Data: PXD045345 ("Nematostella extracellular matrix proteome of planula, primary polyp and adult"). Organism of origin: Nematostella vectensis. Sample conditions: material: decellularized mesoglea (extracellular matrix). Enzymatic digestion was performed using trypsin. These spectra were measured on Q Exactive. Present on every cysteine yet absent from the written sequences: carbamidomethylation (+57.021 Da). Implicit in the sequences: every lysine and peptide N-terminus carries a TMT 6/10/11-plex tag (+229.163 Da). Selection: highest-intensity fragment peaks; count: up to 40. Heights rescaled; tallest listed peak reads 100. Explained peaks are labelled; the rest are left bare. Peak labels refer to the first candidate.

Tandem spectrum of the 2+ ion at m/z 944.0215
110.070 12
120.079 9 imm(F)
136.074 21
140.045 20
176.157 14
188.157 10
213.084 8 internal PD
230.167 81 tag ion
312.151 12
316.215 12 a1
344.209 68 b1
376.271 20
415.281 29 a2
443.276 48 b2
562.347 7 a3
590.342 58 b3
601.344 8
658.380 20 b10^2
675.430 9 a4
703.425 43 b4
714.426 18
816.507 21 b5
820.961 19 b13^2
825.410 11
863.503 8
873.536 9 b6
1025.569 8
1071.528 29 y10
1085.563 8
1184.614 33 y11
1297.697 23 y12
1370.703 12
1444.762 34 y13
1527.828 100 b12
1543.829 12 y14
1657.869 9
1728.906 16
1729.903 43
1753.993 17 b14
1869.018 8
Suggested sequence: NVFIIGATNRPDIID
ID confidence: confident, 99%
PTMs: only the fixed ones; Formula: C82[13C]4H140N21[15N]O25; Calculated mass: 1886.0465 Da; Mass error: -9.5 ppm; Share of listed intensity explained: 73%; Cleavages seen: 10 of 14; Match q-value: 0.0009; Organism: Nematostella vectensis; Neutral mass: 1886.028 Da; Cleavage: one end was not made by the enzyme; Order not fixed by the main ion series: A7-R10, P11-D12